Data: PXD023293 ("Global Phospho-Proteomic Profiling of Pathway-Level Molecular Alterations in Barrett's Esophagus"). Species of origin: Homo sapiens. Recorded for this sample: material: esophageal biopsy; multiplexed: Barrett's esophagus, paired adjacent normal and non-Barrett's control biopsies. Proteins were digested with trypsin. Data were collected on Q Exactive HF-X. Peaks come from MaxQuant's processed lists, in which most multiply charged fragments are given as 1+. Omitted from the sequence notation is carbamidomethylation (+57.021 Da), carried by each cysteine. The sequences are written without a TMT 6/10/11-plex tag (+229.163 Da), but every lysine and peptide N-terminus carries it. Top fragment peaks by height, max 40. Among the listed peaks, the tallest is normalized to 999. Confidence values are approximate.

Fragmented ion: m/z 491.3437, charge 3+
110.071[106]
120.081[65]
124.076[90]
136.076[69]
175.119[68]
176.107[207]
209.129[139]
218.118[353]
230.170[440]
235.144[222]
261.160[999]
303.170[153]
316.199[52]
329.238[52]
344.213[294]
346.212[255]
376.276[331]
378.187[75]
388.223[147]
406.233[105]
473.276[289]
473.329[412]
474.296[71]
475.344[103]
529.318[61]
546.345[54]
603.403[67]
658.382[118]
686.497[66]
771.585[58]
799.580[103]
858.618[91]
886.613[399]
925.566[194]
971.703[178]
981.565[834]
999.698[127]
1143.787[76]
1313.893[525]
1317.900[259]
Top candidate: VKLSIPK - 0.99
Mods: only the fixed ones
Elemental formula: C61[13C]12H129N12[15N]3O15
Error: -0.9 ppm
Intensity explained: 28%
Backbone bonds with an ion: 6 of 6
Source protein: Serpin B5 (SERPINB5, P36952)
Precursor neutral mass: 1471.009 Da
Marked peaks: y1 (376.276); y2 (473.329); y6 (1143.787); b1 (329.238); b2 (686.497); b3 (799.580); b4 (886.613); b5 (999.698); a3 (771.585); a4 (858.618); a5 (971.703); whole tag (230.170)